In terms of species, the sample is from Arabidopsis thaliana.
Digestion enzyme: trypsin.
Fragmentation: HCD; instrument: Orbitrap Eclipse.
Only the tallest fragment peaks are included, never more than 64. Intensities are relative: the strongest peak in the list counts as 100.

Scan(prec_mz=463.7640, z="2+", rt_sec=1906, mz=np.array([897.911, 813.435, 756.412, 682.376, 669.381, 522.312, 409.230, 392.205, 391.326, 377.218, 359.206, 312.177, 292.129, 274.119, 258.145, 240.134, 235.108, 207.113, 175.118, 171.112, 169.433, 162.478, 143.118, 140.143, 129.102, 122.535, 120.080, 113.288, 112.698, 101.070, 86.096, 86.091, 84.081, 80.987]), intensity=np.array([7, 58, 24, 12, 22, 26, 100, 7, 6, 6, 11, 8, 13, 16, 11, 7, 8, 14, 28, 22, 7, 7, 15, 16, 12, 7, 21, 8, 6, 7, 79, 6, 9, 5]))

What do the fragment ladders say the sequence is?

Precursor neutral mass is 925.513 Da (m/z 463.7640, charge state 2+).

y ladder as read from the C-terminus, with water plus a proton (19.018) as the base:
y1 175.118: +156.100 = R
y2 312.177: +137.059 = H
y3 409.230: +97.053 = P
y4 522.312: +113.082 = L/I
y5 669.381: +147.069 = F
y6 756.412: +87.031 = S
y7 813.435: +57.023 = G
Remainder from the last y ion to MH+: 113.09 = L/I

b series (read from the N-terminus; start 1.007, a proton):
b2 171.112: +170.105 = a gap (could be A + V, or G + L/I, in either order)
b3 258.145: +87.033 = S

Answer: the peptide is LGSFLPHR, with calculated mass 925.513 Da. The masses do not tell L from I, so that choice is not read from the ladders.

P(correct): 99%
Annotated peaks:
409.230 → y3
86.096 → imm(L/I)
813.435 → y7
175.118 → y1
522.312 → y4
756.412 → y6
669.381 → y5
171.112 → b2
120.080 → imm(F)
274.119 → GSF-H2O internal
143.118 → a2
207.113 → SF-CO internal
292.129 → GSF internal
258.145 → b3
312.177 → y2
235.108 → SF internal
392.205 → y3-NH3
240.134 → b3-H2O